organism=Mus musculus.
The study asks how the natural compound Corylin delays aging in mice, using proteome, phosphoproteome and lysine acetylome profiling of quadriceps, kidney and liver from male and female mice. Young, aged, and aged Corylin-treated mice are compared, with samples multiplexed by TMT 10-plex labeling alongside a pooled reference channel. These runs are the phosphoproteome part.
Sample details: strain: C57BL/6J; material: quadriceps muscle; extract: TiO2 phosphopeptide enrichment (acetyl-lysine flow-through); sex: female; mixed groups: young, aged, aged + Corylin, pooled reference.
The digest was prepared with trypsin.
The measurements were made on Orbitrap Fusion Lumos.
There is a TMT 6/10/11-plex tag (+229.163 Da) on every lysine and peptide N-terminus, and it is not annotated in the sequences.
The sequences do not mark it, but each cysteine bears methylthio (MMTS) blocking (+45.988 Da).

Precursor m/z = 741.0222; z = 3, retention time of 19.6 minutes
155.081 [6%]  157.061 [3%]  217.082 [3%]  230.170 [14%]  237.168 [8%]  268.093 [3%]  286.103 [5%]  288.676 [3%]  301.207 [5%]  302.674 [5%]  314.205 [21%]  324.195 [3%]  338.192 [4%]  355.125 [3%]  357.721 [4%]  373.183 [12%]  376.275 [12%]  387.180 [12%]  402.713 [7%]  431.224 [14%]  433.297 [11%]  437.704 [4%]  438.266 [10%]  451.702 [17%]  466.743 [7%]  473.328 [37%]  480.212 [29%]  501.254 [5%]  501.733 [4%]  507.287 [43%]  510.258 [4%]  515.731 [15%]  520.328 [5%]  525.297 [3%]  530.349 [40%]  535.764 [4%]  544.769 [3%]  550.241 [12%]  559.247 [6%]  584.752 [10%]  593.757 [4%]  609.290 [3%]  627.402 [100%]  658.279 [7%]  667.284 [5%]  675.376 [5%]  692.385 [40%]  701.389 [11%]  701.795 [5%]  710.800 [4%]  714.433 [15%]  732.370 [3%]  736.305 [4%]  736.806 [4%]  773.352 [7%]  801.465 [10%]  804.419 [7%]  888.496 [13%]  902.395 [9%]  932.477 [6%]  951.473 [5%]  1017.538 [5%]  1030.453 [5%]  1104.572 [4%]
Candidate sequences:
  AHS(ph)PAEGASSESSSPGPK (secure)
PTMs: phosphorylation on S3
Molecular formula: C84[13C]8H148N23[15N]2O36P
Theoretical neutral mass: 2220.0466 Da
Error: -0.8 ppm
Intensity explained: 78%
From protein: Folliculin (Flcn, Q8QZS3)
Measured neutral mass: 2220.045 Da
Order taken from the database: S3-A5
What each peak is:
mz,ion
376.275,y1
473.328,y2
237.168,y2++
530.349,y3
627.402,y4
314.205,y4++
714.433,y5
357.721,y5++
801.465,y6
888.496,y7
1017.538,y8
1104.572,y9
301.207,b1
438.266,b2
773.352,b5
387.180,b5++
902.395,b6
451.702,b6++
480.212,b7++
1030.453,b8
515.731,b8++
559.247,b9++
667.284,b11++
710.800,b12++
507.287,b3-H3PO4
302.674,b4-H3PO4++
675.376,b5-H3PO4
338.192,b5-H3PO4++
804.419,b6-H3PO4
402.713,b6-H3PO4++
431.224,b7-H3PO4++
932.477,b8-H3PO4
466.743,b8-H3PO4++
510.258,b9-H3PO4++
550.241,b9-H2O++
593.757,b10-H2O++
658.279,b11-H2O++
701.795,b12-H2O++
155.081,int PG
217.082,int SE
230.170,tag ion